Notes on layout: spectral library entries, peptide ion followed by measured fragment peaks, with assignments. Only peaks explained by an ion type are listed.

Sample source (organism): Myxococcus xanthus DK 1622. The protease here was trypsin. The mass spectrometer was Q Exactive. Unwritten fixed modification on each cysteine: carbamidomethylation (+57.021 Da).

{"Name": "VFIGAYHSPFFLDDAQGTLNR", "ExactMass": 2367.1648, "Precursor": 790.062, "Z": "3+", "mz_array": [175.119, 219.149, 225.098, 231.061, 233.165, 247.144, 261.160, 272.135, 289.162, 301.130, 335.685, 344.145, 388.162, 402.246, 429.188, 491.213, 503.293, 543.287, 560.315, 670.361, 671.348, 688.373, 742.387, 759.410, 788.410, 859.415, 874.436, 971.454, 972.447, 989.464, 995.973, 1004.975, 1052.515, 1061.524, 1102.549, 1119.563, 1238.639, 1249.616, 1266.631, 1475.736, 1476.730, 1493.738, 1562.750, 1580.770], "intensity_array": [15, 100, 10, 5, 17, 82, 8, 7, 14, 6, 9, 9, 5, 14, 10, 5, 14, 6, 90, 6, 14, 50, 6, 49, 8, 6, 40, 5, 7, 67, 6, 8, 7, 13, 26, 28, 5, 13, 22, 5, 5, 37, 5, 16], "assignment": ["y1+", "a2+", "int. HS", "int. DD", "int. FI-CO", "b2+", "int. FI", "y2-NH3+", "y2+", "int. YH", "y6-H2O++", "int. LDD", "int. YHS", "y3+", "int. GAYH", "int. FLDD", "y4+", "y5-NH3+", "y5+", "y6-H2O+", "y6-NH3+", "y6+", "y7-NH3+", "y7+", "b7+", "y15++", "y8+", "y9-H2O+", "y9-NH3+", "y9+", "y18-H2O++", "y18++", "y19-H2O++", "y19++", "y10+", "b10+", "a11+", "y11+", "b11+", "y13-H2O+", "b13-H2O+", "y13+", "y14-H2O+", "y14+"]}
Certainty: confident

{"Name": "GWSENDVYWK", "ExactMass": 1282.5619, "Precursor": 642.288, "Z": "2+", "mz_array": [102.055, 129.102, 130.086, 136.076, 147.113, 159.092, 216.113, 244.108, 316.164, 329.146, 331.144, 333.192, 446.152, 496.256, 595.325, 710.349, 824.392, 953.433, 1040.469], "intensity_array": [8, 27, 16, 11, 33, 23, 100, 68, 6, 9, 5, 35, 10, 40, 13, 7, 15, 12, 46], "assignment": ["Imm-E", "y1-H2O+", "y1-NH3+", "Imm-Y", "y1+", "Imm-W", "a2+", "b2+", "y2-NH3+", "int. NDV", "b3+", "y2+", "int. SEND", "y3+", "y4+", "y5+", "y6+", "y7+", "y8+"]}
Certainty: confident

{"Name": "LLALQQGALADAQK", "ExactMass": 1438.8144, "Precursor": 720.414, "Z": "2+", "mz_array": [101.071, 129.102, 130.087, 147.113, 199.180, 227.175, 242.150, 257.123, 258.144, 298.212, 313.186, 346.207, 461.233, 506.264, 532.270, 645.356, 773.414, 883.458, 884.450, 901.471, 1029.528, 1142.605, 1213.651], "intensity_array": [35, 46, 18, 36, 63, 96, 32, 13, 17, 100, 17, 25, 21, 17, 23, 20, 52, 14, 40, 28, 29, 18, 21], "assignment": ["Imm-Q", "y1-H2O+", "y1-NH3+", "y1+", "a2+", "b2+", "int. GAL", "int. QGA", "y2-NH3+", "b3+", "int. ALQ", "y3+", "y4+", "y10-H2O++", "y5+", "y6+", "y8+", "y9-H2O+", "y9-NH3+", "y9+", "y10+", "y11+", "y12+"]}
Certainty: confident

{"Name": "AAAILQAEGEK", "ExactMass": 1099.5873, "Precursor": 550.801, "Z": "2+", "mz_array": [84.045, 84.081, 86.097, 101.071, 115.087, 129.103, 130.086, 143.082, 147.113, 157.134, 185.129, 187.071, 199.180, 214.119, 227.176, 242.149, 256.166, 258.107, 276.154, 298.212, 299.208, 313.188, 327.203, 333.178, 369.249, 387.152, 442.230, 444.208, 462.218, 533.257, 643.305, 644.290, 661.316, 756.392, 774.399, 887.483, 958.520], "intensity_array": [2, 11, 73, 4, 48, 15, 5, 99, 12, 41, 22, 4, 7, 100, 4, 10, 10, 1, 2, 4, 25, 2, 20, 24, 2, 2, 4, 6, 12, 36, 9, 19, 30, 2, 80, 20, 20], "assignment": ["Imm-E-H2O", "Imm-K-NH3", "Imm-L/I", "Imm-Q", "a2+", "y1-H2O+", "y1-NH3+", "b2+", "y1+", "int. AI-CO", "int. AI", "int. EG", "int. IL-CO", "b3+", "int. IL", "int. LQ", "int. AAI", "int. AEG", "y2+", "int. AIL", "a4+", "int. LQA", "b4+", "y3+", "int. AAIL", "int. AEGE", "int. LQAE", "y4-H2O+", "y4+", "y5+", "y6-H2O+", "y6-NH3+", "y6+", "y7-H2O+", "y7+", "y8+", "y9+"]}
Certainty: confident

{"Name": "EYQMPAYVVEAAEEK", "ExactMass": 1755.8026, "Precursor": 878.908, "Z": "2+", "mz_array": [129.102, 136.076, 141.102, 147.113, 169.097, 201.123, 229.119, 232.111, 258.144, 260.106, 265.118, 275.103, 276.156, 292.129, 293.110, 330.131, 332.160, 387.189, 393.176, 403.161, 421.171, 431.229, 476.234, 530.296, 534.202, 547.271, 603.301, 659.338, 676.314, 775.385, 874.446, 1037.522, 1108.556, 1205.604, 1336.637], "intensity_array": [11, 20, 4, 7, 12, 6, 3, 7, 5, 6, 26, 41, 6, 20, 12, 4, 15, 5, 3, 78, 61, 17, 8, 9, 5, 16, 8, 10, 19, 23, 15, 10, 7, 100, 13], "assignment": ["y1-H2O+", "Imm-Y", "int. PA-CO", "y1+", "int. PA", "int. VE-CO", "int. VE", "int. QM-CO", "y2-H2O+", "int. QM", "a2+", "b2-H2O+", "y2+", "int. YQ", "b2+", "int. AEE", "int. PAY", "y3-H2O+", "a3+", "b3-H2O+", "b3+", "int. PAYV", "y4+", "int. PAYVV", "b4-H2O+", "y5+", "y11++", "int. PAYVVE", "y6+", "y7+", "y8+", "y9+", "y10+", "y11+", "y12+"]}
Certainty: confident